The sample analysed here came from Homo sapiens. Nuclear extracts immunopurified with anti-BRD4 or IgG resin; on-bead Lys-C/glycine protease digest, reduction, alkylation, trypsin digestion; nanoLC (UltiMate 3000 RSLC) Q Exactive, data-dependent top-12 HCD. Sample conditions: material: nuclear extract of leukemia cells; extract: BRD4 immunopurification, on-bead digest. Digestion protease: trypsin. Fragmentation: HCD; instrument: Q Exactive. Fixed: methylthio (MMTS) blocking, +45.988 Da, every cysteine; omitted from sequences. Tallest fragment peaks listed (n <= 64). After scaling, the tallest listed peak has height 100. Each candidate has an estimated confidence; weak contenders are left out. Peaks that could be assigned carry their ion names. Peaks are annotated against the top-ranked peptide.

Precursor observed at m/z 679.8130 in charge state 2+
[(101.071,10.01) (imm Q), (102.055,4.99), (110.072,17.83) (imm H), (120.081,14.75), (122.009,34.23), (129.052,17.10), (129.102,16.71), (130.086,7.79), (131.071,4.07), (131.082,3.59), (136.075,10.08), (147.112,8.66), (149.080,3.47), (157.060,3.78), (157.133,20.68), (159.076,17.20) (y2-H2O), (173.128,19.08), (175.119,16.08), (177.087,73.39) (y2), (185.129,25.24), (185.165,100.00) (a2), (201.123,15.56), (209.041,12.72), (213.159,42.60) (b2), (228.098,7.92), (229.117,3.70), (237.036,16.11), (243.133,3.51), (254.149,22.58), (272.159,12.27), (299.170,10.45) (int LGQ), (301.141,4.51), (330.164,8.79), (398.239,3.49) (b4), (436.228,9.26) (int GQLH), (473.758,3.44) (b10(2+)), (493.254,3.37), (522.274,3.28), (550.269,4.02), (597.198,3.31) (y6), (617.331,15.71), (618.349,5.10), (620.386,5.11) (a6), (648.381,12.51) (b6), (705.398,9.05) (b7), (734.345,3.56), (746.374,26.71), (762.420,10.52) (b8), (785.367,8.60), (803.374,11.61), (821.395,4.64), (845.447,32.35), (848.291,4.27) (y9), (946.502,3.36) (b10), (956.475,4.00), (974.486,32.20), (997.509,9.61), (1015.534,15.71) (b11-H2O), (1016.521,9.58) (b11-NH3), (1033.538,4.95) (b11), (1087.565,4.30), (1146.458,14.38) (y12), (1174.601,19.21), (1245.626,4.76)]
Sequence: VLGQLHGGPSSCSA - 0.99
Calculated monoisotopic mass: 1357.6119 Da
Explained intensity: 43%
Backbone bonds with an ion: 9 of 13